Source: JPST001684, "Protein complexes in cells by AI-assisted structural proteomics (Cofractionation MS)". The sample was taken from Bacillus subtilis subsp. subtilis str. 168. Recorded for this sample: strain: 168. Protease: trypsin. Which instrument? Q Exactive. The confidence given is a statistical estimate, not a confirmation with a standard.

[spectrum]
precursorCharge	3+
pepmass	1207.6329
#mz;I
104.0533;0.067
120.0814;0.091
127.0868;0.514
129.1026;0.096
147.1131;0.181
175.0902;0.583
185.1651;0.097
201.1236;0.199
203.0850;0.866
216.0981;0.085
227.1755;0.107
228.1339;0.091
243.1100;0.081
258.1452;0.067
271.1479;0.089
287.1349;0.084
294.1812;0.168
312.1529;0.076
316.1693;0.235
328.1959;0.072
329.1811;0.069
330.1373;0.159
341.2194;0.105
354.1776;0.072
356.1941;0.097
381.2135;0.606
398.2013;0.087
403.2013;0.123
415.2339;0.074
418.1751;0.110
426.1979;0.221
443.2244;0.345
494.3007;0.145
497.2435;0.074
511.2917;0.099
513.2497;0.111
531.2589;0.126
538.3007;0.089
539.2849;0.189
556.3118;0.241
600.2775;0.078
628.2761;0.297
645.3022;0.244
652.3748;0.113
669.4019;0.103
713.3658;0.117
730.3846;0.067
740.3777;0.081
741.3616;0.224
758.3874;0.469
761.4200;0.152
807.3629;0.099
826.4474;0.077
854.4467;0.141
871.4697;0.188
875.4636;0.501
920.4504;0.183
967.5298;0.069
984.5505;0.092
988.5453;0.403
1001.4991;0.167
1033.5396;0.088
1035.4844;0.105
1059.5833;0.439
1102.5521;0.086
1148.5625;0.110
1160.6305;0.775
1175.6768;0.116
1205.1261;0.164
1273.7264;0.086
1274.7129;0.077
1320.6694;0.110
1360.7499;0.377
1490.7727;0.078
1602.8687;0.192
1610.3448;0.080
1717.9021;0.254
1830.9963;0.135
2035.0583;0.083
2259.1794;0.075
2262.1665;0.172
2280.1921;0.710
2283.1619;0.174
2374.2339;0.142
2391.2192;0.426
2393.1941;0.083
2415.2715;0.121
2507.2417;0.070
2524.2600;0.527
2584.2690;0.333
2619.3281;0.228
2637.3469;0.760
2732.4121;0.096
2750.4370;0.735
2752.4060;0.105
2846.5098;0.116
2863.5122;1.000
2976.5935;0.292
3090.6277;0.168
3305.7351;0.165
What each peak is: y1 +K = 147.1131, y2 +F = 294.1812, y3 +S = 381.2135, y4 +I = 494.3007, y7 +N[-17.0265]GL = 761.4200, y8 +N = 875.4636, y9 +L = 988.5453, y10 +A = 1059.5833, y11 +T = 1160.6305, y12 +I = 1273.7264, y13 +S = 1360.7499, y15 +LE = 1602.8687, y16 +D = 1717.9021, y17 +L = 1830.9963, y21 = 2280.1921, y22++ +E = 1205.1261, y23 +D = 2524.2600, y24 +L = 2637.3469, y25 +I = 2750.4370, y26 +L = 2863.5122, y27 +I = 2976.5935, y28 +N = 3090.6277, y31 +SGA = 3305.7351, b2 +AM = 203.0850, b3 +L = 316.1693, b4 +S = 403.2013, b6 +GA = 531.2589, b7 +N = 645.3022, b8 +I = 758.3874, b9 +L = 871.4697, b10 +I = 984.5505, y1-H2O = 129.1026, y21-H2O = 2262.1665, y22-H2O = 2391.2192, y23-NH3 = 2507.2417, y24-H2O = 2619.3281, y25-H2O = 2732.4121, b6-H2O = 513.2497, b7-NH3 = 628.2761, b8-H2O = 740.3777, b8-NH3 = 741.3616, b9-NH3 = 854.4467, b10-NH3 = 967.5298, b19-NH3++ = 1001.4991, a2 = 175.0902, internal LS = 201.1236, internal TN = 216.0981, internal IL = 227.1755, internal NI = 228.1339, internal GAN = 243.1100, internal LSG = 258.1452, internal LSGA = 329.1811, internal NIL = 341.2194, internal GANI = 356.1941, imm M = 104.0533, imm F = 120.0814
Suggested sequence: AMLSGANILILDEPTNHLDLESITALNN[-17.0265]GLISFK [60%] / AMLSGANILILDEPTNHLDLESITALN[-17.0265]NGLISFK [10%]
The site of the modification is ambiguous.
Precursor neutral mass: 3619.877 Da